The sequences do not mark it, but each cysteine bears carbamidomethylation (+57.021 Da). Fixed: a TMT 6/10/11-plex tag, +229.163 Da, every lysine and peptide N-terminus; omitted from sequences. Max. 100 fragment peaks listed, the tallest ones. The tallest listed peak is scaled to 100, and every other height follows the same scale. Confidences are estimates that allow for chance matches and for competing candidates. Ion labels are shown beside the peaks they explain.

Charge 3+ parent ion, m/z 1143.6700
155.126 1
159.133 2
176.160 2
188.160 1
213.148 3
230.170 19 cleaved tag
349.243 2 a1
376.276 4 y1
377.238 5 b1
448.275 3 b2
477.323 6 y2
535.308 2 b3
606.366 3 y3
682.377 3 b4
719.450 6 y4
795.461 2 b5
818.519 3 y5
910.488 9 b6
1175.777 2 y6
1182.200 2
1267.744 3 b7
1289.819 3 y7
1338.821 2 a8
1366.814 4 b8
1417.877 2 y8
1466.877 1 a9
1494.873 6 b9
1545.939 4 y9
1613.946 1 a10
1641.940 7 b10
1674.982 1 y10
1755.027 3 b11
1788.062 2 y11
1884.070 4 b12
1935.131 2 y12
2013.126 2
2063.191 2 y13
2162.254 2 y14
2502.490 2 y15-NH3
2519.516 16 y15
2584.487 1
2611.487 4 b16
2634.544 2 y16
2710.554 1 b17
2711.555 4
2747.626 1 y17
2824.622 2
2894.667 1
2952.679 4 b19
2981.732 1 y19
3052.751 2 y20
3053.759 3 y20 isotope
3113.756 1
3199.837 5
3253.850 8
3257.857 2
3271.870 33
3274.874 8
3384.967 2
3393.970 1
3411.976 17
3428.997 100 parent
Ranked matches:
1. FASFIDKVQFLEQQNKVLETK 0.99
Mods: only the fixed ones | Chemical formula: C148[13C]16H262N32[15N]4O42 | Calculated monoisotopic mass: 3427.9891 Da | Error: -0.3 ppm | Source protein: Keratin, type II cytoskeletal 4 (KRT4, P19013) | Residues: 148-168 | Protein's organism: Homo sapiens | Residues whose order the peaks leave open: none

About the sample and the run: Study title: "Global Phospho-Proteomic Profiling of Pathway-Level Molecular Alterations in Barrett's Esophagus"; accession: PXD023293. The sample comes from Homo sapiens. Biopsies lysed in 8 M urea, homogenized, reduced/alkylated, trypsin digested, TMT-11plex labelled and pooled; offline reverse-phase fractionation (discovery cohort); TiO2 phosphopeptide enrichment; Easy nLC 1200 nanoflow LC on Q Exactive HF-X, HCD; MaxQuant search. Recorded for this sample: material: esophageal biopsy; multiplexed: Barrett's esophagus, paired adjacent normal and non-Barrett's control biopsies. Digestion protease: trypsin. Instrument of acquisition: Q Exactive HF-X. Multiply charged fragments may be listed at their singly charged m/z, since the data were charge-deconvoluted.